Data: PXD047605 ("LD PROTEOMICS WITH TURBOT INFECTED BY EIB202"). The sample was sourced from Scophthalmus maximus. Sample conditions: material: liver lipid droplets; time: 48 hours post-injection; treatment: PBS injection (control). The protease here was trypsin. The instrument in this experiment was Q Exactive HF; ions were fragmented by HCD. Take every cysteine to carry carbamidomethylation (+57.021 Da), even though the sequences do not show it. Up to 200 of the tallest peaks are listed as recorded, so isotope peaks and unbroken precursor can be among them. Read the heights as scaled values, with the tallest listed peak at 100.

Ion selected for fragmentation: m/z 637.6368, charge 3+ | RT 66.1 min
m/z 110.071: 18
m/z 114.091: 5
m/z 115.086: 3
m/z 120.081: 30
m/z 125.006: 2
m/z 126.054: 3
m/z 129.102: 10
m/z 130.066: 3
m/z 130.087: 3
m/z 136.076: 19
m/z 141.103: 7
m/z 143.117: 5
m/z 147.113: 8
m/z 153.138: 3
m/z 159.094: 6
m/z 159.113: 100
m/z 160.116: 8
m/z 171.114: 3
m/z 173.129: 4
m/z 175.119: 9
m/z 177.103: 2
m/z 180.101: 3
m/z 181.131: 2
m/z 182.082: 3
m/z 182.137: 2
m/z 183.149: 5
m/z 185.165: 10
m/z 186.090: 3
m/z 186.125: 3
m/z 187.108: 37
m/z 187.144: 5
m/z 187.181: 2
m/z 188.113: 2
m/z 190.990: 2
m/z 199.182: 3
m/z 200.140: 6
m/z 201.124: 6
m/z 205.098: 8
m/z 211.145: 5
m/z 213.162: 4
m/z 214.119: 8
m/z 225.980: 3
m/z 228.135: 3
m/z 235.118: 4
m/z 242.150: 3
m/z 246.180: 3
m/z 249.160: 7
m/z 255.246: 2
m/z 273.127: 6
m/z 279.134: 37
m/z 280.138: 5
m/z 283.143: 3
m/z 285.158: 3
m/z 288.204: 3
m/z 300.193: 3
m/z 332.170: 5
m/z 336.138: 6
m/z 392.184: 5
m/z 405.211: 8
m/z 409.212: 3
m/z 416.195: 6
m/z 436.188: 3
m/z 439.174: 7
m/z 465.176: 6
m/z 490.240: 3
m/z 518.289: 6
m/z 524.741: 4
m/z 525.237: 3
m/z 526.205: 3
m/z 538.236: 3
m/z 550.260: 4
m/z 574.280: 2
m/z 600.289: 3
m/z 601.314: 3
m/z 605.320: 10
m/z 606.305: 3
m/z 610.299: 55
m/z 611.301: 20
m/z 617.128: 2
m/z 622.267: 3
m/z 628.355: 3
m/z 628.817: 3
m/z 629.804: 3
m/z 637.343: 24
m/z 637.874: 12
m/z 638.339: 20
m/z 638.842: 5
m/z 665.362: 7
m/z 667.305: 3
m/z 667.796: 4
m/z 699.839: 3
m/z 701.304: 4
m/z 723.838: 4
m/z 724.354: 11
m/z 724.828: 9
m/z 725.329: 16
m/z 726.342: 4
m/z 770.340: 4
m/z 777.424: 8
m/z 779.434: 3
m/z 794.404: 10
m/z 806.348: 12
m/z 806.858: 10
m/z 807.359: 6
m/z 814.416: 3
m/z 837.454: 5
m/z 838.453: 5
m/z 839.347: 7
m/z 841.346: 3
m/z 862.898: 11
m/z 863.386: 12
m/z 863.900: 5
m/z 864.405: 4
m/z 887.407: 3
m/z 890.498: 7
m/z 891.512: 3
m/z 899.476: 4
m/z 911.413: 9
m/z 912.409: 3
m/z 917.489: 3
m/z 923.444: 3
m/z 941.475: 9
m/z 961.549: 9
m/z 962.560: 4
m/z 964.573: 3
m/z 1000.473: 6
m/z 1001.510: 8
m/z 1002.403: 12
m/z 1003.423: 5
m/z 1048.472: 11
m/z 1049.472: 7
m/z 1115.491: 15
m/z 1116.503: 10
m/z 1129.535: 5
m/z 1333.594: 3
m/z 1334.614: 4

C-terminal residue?
Residue: tyrosine (Y).

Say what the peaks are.
  110.071 immonium H
  136.076 immonium Y
  159.094 immonium W
  159.113 a2
  160.116 a2 iso1
  182.082 y1
  185.165 int(VI-CO)
  187.108 b2
  188.113 b2 iso1
  213.162 int(VI)
  235.118 int(PH)
  279.134 y2
  280.138 y2 iso1
  300.193 b3
  332.170 int(PPH)
  392.184 int(IYD)
  416.195 y3
  439.174 int(HWD)
  465.176 int(YDW)
  524.741 y8++
  574.280 y9++
  610.299 y5
  611.301 y5 iso1
  667.305 y10++
  699.839 b11++
  724.828 y11++
  725.329 y6
  806.348 y12++
  862.898 y13++
  911.413 y7
  912.409 y7 iso1
  1000.473 b8
  1048.472 y8
  1049.472 y8 iso1
  1129.535 y9-H2O
  1333.594 y10

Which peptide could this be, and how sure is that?
SVIYDWVHWDPPHPY
Assignment confidence: 0.99

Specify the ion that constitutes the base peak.
m/z: 159.113 | Ion: a2 | Description: the first 2 residues (SV), charge 1+, minus CO

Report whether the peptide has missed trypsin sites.
No.

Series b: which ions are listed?
b2, b3, b8 and b11.